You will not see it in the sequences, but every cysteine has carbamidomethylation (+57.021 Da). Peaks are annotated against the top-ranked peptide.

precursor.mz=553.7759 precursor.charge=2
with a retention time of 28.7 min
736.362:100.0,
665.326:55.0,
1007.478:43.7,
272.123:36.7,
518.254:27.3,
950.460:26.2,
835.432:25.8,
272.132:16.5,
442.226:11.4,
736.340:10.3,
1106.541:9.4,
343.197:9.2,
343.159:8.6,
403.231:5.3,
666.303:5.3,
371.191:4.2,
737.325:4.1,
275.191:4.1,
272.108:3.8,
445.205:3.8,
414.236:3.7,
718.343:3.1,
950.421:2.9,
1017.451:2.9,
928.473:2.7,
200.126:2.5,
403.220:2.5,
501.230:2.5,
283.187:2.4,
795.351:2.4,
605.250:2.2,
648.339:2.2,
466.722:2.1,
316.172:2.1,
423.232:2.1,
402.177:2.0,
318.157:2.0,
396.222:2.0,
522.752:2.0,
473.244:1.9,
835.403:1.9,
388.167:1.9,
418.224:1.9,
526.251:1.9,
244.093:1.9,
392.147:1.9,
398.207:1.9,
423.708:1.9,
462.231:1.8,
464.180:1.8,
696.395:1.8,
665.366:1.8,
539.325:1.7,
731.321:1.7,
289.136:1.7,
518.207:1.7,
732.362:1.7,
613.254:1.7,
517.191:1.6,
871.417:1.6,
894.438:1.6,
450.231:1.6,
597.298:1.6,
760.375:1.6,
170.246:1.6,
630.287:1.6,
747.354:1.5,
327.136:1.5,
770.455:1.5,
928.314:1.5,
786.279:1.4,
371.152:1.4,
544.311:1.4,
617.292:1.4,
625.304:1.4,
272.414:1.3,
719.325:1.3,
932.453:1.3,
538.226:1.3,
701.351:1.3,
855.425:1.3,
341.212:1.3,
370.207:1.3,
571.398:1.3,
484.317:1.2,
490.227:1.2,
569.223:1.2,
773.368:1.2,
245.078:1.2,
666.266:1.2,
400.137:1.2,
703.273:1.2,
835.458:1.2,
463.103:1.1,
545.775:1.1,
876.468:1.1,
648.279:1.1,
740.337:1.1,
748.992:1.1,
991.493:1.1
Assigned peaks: y3 +EVR = 403.231, y4 +D = 518.254, y5 +F = 665.326, y6 +A = 736.362, y7 +V = 835.432, y7^2 = 418.224, y8 +D = 950.460, y9 +G = 1007.478, b3 +VGD = 272.123, b4 +V = 371.191, b5 +A = 442.226, b9 = 932.453, y4-NH3 = 501.230, y6-H2O = 718.343, y6-NH3 = 719.325, y8-H2O^2 = 466.722, a4 = 343.197, a5 = 414.236, internal DE = 245.078, internal GDVA = 343.159, internal FDE = 392.147
Rank 1: VGDVAFDEVR (99%)
Mods: none; Elemental formula: C48H75N13O17; Precursor error: -2.8 ppm; Cleavages seen: 8 of 9; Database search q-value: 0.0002; Neutral mass: 1105.537 Da

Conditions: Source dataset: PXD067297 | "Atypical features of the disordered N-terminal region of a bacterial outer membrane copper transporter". organism=Caulobacter vibrioides NA1000. Sample conditions: strain: NA1000; medium: PYE. Digestion protease: trypsin. Data were collected on timsTOF Pro.